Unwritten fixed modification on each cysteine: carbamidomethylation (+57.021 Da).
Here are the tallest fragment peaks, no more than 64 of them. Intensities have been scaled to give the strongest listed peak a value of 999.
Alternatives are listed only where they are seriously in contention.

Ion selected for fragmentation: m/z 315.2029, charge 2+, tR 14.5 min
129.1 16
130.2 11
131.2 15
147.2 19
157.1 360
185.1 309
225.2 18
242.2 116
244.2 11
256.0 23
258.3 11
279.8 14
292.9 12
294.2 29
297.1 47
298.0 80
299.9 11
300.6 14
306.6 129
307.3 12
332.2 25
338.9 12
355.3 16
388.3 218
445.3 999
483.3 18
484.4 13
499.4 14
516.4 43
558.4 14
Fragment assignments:
- 332.2: y4
- 445.3: y5
- 185.1: b2
- 157.1: a2
Top hit: AILGGAK
Chance of being right: 98%
Mods: none
Chemical formula: C28H52N8O8
Theoretical neutral mass: 628.3908 Da
Error: +0.7 ppm
Share of listed intensity explained: 64%
Cleavages seen: 2 of 6
Measured neutral mass: 628.391 Da

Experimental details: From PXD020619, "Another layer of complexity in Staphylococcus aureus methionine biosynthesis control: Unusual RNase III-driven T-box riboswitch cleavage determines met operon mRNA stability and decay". The sample under study is from Staphylococcus aureus subsp. aureus str. Newman. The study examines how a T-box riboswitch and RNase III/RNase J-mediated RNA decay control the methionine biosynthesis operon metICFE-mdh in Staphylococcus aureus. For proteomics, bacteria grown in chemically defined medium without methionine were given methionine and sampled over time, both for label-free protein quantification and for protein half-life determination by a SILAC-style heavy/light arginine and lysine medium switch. Experimental condition: strain: Newman; material: cells; medium: chemically defined medium without methionine; treatment: methionine addition after methionine deprivation; dose: 10 mM methionine; time: 240 min after methionine addition; method: Orbitrap Elite, label-free. Proteolytic enzyme: trypsin. Fragment ions were generated by CID. Fragment tolerance: 0.5 m/z.